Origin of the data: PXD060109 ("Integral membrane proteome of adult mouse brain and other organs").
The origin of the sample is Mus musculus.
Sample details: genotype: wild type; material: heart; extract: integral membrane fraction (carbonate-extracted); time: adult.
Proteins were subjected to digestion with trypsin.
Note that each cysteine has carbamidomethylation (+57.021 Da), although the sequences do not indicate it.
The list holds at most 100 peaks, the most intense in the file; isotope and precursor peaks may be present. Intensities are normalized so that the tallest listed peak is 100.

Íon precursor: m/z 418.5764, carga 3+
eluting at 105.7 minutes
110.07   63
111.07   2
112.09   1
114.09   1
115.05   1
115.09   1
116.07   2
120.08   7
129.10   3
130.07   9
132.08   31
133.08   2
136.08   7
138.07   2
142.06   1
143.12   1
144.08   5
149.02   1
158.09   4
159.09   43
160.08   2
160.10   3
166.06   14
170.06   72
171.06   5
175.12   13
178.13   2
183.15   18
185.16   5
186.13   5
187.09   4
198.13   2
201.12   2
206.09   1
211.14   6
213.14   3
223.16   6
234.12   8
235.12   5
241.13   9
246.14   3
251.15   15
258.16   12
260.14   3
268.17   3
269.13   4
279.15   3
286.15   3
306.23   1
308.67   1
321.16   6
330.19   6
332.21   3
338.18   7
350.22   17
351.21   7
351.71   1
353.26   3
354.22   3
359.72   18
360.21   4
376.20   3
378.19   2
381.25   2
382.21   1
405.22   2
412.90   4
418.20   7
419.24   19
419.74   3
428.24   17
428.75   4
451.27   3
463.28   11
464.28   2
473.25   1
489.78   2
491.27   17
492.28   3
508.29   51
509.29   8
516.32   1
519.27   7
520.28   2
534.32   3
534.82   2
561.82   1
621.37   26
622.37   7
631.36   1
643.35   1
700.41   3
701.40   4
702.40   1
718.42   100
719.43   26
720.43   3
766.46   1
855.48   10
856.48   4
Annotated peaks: 110.07: imm(H), 111.07: imm(H) iso1, 112.09: imm(R-17), 136.08: imm(Y), 158.09: y1-17, 159.09: imm(W), 160.10: imm(W) iso1, 175.12: y1, 183.15: internal PL-28, 211.14: internal PL, 223.16: internal IH-28, 235.12: internal HP, 251.15: internal IH, 258.16: a2, 268.17: internal PLG, 286.15: b2, 321.16: y2-17, 338.18: y2, 350.22: internal VIH, 359.72: y6^2+, 360.21: y6^2+ iso1, 381.25: internal PLGL, 405.22: internal HPLG, 412.90: precursor-17^3+, 428.24: y7^2+, 428.75: y7^2+ iso1, 451.27: y3, 508.29: y4, 509.29: y4 iso1, 534.32: y9^2+, 534.82: y9^2+ iso1, 621.37: y5, 622.37: y5 iso1, 701.40: y6-17, 702.40: y6-17 iso1, 718.42: y6, 719.43: y6 iso1, 720.43: y6 iso2, 855.48: y7, 856.48: y7 iso1
Candidates, best first:
- WVIHPLGLYR 99%
Precursor mass error: -0.6 ppm
Explained intensity: 62%
Bonds covered: 9 of 9
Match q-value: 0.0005
Cleavage: one end was not made by the enzyme